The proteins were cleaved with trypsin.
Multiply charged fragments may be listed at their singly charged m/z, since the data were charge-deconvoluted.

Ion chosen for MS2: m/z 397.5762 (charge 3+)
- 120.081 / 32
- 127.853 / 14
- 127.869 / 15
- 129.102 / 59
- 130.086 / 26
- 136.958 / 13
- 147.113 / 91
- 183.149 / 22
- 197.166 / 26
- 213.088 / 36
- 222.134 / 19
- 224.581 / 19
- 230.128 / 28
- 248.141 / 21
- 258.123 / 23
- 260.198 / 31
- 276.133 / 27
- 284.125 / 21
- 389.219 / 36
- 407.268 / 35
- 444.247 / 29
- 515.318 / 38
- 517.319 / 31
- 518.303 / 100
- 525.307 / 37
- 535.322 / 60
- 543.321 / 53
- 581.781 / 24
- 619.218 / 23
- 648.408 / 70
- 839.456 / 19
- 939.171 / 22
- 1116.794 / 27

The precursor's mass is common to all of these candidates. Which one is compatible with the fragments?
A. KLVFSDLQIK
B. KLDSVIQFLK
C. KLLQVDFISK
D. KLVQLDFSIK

Choice B (KLDSVIQFLK). Matched b and y ions: 2 for A, 7 for B, 1 for C and 2 for D.

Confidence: 99%
Peak assignments: 147.113 y1, 260.198 y2, 407.268 y3, 535.322 y4, 648.408 y5, 444.247 b4, 543.321 b5, 129.102 y1-H2O, 130.086 y1-NH3, 517.319 y4-H2O, 518.303 y4-NH3, 525.307 b5-H2O, 515.318 a5, 248.141 QF-CO internal, 276.133 QF internal, 389.219 IQF internal, 120.081 F immonium